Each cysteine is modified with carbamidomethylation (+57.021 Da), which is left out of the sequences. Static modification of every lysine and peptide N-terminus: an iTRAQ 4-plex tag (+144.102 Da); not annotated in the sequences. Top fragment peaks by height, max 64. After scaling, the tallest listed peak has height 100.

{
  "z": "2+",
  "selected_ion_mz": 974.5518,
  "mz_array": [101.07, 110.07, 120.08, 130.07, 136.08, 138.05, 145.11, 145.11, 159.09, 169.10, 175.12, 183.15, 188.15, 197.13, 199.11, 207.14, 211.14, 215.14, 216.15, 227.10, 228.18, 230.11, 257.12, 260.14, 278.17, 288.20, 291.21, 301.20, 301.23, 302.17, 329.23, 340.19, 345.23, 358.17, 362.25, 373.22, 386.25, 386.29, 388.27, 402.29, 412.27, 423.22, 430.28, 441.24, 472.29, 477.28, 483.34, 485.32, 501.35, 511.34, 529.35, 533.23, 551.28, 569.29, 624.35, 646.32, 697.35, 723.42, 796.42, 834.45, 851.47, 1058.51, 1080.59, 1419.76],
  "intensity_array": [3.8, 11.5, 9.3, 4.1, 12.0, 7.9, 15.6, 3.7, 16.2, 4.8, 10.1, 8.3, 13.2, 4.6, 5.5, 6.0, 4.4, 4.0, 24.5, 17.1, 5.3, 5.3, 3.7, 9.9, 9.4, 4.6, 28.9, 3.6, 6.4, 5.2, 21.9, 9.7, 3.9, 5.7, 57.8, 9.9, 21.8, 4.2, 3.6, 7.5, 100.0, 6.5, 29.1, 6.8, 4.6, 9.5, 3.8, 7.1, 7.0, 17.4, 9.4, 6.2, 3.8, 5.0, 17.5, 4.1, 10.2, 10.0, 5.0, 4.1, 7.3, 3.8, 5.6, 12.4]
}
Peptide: ALTVPELTQQVFDAK, probability 99%
Elemental formula: C83[13C]6H146N20[15N]2O26 | Source protein: Tubulin beta-5 chain (Tubb5, P99024) | Location: 283-297 | Species: Mus musculus | Measured neutral mass: 1947.089 Da | Stretches of unproven order: P5-L7, T8-Q9
Interpreted peaks:
412.27	b3-H2O
362.25	y2
430.28	b3
291.21	y1
216.15	b1
329.23	b2
624.35	y4
511.34	b4-H2O
227.10	int. PE
145.11	whole tag
188.15	a1
1419.76	y11
697.35	int. PELTQQ
723.42	y5
340.19	int. PEL
477.28	y3
529.35	b4
120.08	imm. F
402.29	a3
851.47	y6
501.35	a4
441.24	int. PELT
301.23	a2
358.17	int. TQQ
1080.59	y8
199.11	int. PE-CO
230.11	int. TQ
569.29	int. PELTQ
197.13	int. VP
834.45	y6-NH3
215.14	int. LT
345.23	y2-NH3
101.07	imm. Q
257.12	int. QQ

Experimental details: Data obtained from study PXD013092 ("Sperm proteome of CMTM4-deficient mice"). The material is from Mus musculus. Conditions of this sample: material: sperm; itraq mix: Cmtm4 knockout and wild type. The protein sample was treated with trypsin for digestion. Run on Q Exactive.